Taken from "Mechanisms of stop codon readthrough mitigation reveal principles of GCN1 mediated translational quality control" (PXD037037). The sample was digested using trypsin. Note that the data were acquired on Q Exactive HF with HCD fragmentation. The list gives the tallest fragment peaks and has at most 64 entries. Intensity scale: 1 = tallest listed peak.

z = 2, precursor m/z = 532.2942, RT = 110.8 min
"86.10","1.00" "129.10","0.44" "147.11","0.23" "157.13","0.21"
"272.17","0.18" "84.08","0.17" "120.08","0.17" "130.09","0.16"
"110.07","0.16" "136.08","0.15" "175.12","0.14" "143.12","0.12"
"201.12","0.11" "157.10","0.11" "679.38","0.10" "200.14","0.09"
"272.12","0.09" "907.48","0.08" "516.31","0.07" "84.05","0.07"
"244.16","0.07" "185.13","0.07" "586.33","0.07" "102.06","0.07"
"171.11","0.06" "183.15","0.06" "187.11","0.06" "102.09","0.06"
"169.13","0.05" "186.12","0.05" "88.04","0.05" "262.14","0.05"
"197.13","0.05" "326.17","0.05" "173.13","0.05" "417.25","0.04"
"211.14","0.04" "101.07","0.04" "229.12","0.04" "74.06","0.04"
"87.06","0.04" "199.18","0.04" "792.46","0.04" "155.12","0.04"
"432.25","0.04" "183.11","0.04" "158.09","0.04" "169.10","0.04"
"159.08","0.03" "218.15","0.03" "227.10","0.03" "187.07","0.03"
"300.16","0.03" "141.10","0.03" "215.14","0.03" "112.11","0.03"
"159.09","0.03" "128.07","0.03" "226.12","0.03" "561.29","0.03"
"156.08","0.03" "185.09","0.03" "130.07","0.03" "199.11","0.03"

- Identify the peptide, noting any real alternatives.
  GVDLYVLER
Chance of being right: 0.99

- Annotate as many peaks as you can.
  84.05  E-H2O immonium
86.10  L/I immonium
88.04  D immonium
102.06  E immonium
129.10  a2+
136.08  Y immonium
157.10  b2+
158.09  y1-NH3+
175.12  y1+
201.12  int DL-CO
229.12  int DL
272.12  b3+
417.25  y3+
516.31  y4+
679.38  y5+
792.46  y6+
907.48  y7+